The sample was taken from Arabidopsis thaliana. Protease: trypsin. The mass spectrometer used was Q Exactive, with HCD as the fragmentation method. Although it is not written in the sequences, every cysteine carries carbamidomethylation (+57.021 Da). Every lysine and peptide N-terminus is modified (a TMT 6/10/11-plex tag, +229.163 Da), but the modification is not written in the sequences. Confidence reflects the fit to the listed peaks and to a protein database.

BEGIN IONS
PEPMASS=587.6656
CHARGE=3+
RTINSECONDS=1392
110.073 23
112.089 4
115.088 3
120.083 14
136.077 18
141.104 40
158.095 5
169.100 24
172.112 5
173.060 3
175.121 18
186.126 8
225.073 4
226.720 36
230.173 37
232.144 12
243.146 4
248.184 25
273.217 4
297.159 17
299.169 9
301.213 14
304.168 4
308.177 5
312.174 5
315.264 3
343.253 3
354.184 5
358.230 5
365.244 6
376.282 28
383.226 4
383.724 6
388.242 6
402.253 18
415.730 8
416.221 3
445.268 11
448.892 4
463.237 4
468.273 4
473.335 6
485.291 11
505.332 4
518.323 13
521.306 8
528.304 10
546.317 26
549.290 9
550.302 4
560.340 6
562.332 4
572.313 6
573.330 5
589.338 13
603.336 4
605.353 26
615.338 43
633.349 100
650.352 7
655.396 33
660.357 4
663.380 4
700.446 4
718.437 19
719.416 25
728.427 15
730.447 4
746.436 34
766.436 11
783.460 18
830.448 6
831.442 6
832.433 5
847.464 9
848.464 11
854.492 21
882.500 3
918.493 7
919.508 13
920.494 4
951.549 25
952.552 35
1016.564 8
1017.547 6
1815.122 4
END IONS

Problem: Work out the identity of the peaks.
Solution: 175.121 [y1], 232.144 [y2], 402.253 [y4], 549.290 [y5], 847.464 [y8], 918.493 [y9], 301.213 [b1], 388.242 [b2], 445.268 [b3], 546.317 [b4], 633.349 [b5], 746.436 [b6], 158.095 [y1-NH3], 485.291 [y5-CH4SO], 655.396 [y7-CH4SO], 783.460 [y8-CH4SO], 854.492 [y9-CH4SO], 951.549 [y10-CH4SO], 650.352 [y13-NH3 2+], 528.304 [b4-H2O], 615.338 [b5-H2O], 728.427 [b6-H2O], 273.217 [a1], 518.323 [a4], 605.353 [a5], 718.437 [a6], 297.159 [int(PAQ)], 354.184 [int(PAQG)], 112.089 [imm(R-NH3)], 230.173 [whole tag], 550.302 [y5 M+1]

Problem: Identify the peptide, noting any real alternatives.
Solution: ASGTSLPAQGLM[Oxidation]GLGR, very high, 99%

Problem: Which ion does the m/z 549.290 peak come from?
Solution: What appears at m/z 549.290 is y5, namely the last 5 residues (MGLGR), charge 1+.

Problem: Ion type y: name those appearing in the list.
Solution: y1, y2, y4, y5, y8 and y9.

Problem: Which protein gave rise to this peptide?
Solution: Peptidase A1 domain-containing protein (At3g54400, A0A384KZH7), residues 198 to 213; it is shared, with other genes numbering 1.

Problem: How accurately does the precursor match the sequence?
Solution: The calculated m/z is 587.6557, so the error is +16.8 ppm.